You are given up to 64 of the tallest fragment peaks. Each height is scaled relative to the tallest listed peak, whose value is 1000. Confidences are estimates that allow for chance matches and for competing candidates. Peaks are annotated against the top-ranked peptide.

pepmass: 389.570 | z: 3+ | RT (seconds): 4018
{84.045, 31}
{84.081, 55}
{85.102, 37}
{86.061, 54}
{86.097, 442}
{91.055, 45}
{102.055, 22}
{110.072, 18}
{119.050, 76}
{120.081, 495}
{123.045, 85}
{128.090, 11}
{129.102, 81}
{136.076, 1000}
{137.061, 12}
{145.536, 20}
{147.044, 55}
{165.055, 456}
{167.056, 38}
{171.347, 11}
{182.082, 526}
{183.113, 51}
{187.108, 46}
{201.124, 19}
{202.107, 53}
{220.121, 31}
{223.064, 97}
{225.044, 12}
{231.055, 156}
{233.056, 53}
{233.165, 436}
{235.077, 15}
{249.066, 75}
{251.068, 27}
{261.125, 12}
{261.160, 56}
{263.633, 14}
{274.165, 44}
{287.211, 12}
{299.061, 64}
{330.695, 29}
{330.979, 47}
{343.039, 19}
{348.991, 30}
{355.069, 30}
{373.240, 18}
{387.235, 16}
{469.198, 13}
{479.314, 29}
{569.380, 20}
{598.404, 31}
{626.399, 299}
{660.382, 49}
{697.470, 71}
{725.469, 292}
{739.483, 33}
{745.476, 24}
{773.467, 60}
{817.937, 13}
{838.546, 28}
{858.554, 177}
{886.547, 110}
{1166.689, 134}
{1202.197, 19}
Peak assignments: 182.08 [y1+ +Y] | 261.16 [b2+ +FI] | 660.38 [b5+ +KDR] | 330.70 [b5++] | 773.47 [b6+ +I] | 387.24 [b6++] | 886.55 [b7+ +L] | 233.17 [a2+] | 745.48 [a6+] | 858.55 [a7+] | 1166.69 [p+] | 84.08 [Imm-K-NH3] | 86.10 [Imm-L/I] | 120.08 [Imm-F] | 136.08 [Imm-Y]
Call: FIKDRILVY - 0.95
PTMs: none | Source protein: Tetratricopeptide repeat protein 13 (TTC13, Q8NBP0) | Protein's organism: Homo sapiens | Precursor neutral mass: 1165.688 Da

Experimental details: The sample is from Homo sapiens. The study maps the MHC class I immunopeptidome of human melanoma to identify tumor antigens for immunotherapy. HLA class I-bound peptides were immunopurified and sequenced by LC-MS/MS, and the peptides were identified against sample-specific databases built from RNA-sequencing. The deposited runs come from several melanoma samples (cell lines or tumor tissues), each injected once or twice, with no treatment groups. Experimental condition: extract: MHC class I immunoprecipitated peptides. Digestion: none; peptides measured without protease treatment. Acquisition instrument: orbitrap.